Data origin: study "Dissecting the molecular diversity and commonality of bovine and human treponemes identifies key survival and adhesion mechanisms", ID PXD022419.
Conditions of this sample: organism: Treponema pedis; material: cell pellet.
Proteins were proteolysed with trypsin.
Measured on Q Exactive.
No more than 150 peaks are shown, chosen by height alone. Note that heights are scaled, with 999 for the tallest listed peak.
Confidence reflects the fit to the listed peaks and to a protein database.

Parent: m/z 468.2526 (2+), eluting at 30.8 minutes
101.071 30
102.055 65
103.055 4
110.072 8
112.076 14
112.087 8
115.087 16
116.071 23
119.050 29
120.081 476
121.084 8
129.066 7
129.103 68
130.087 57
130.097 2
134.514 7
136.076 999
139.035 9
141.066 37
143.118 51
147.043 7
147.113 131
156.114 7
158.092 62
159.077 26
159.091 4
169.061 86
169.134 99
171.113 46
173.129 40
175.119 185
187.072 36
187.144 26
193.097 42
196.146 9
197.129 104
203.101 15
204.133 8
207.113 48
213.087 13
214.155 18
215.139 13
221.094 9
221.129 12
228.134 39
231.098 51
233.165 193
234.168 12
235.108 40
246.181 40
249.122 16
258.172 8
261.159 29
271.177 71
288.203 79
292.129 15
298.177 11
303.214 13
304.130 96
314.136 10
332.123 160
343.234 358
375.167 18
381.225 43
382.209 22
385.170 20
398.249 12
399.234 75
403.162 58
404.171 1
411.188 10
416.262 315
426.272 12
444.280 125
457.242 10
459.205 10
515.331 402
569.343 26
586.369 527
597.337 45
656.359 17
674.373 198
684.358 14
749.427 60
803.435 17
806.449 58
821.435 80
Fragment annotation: 175.119 is y1 +R, 288.203 is y2 +I, 416.262 is y3 +Q, 515.331 is y4 +V, 258.172 is y4^2, 586.369 is y5 +A, 749.427 is y6 +Y, 806.449 is y7 +G, 187.072 is b2 +EG, 158.092 is y1-NH3, 271.177 is y2-NH3, 398.249 is y3-H2O, 399.234 is y3-NH3, 569.343 is y5-NH3, 169.061 is b2-H2O, 332.123 is b3-H2O, 403.162 is b4-H2O, 102.055 is a1, 159.077 is a2, 143.118 is int. AV-CO, 171.113 is int. AV, 193.097 is int. GY-CO, 207.113 is int. YA-CO, 221.094 is int. GY, 228.134 is int. VQ, 235.108 is int. YA, 292.129 is int. GYA, 101.071 is imm(Q), 112.087 is imm(R-NH3), 136.076 is imm(Y)
Candidates, best first:
  EGYAVQIR | 99%
Formula: C41H66N12O13
Calculated monoisotopic mass: 934.4872 Da
Precursor mass error: +3.6 ppm
Share of listed intensity explained: 57%
Backbone bonds with an ion: 7 of 7
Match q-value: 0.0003
Neutral mass: 934.491 Da
Stretches of unproven order: none